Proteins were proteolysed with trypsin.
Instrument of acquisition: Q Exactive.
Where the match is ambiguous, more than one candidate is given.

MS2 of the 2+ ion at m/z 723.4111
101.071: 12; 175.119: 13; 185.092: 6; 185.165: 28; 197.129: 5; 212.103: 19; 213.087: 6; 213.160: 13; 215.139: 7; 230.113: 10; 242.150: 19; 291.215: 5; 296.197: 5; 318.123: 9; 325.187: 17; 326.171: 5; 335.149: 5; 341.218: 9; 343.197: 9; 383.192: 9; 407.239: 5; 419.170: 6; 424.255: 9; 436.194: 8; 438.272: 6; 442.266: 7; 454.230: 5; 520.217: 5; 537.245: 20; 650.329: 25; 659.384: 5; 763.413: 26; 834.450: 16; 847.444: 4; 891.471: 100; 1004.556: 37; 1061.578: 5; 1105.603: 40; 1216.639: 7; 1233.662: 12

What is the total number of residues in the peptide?
The peptide is 13 residues long.

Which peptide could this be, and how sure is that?
VLQTLGALLTTC[Carbamidomethyl]R, high

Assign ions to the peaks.
| m/z | ion |
|---|---|
| 175.119 | y_1 |
| 335.149 | y_2 |
| 436.194 | y_3 |
| 537.245 | y_4 |
| 650.329 | y_5 |
| 763.413 | y_6 |
| 834.450 | y_7 |
| 891.471 | y_8 |
| 1004.556 | y_9 |
| 1105.603 | y_10 |
| 1233.662 | y_11 |
| 213.160 | b_2 |
| 341.218 | b_3 |
| 442.266 | b_4 |
| 318.123 | y_2-NH3 |
| 419.170 | y_3-NH3 |
| 520.217 | y_4-NH3 |
| 1216.639 | y_11-NH3 |
| 424.255 | b_4-H2O |
| 185.165 | a_2 |
| 197.129 | TL-H2O internal |
| 212.103 | QT-H2O internal |
| 215.139 | TL internal |
| 230.113 | QT internal |
| 242.150 | LQ internal |
| 325.187 | LQT-H2O internal |
| 343.197 | LQT internal |
| 101.071 | imm. Q |

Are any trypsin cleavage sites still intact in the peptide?
There are none.

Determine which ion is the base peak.
The peak at m/z 891.471 is assigned to y_8, which represents the last 8 residues (GALLTTCR), charge 1+.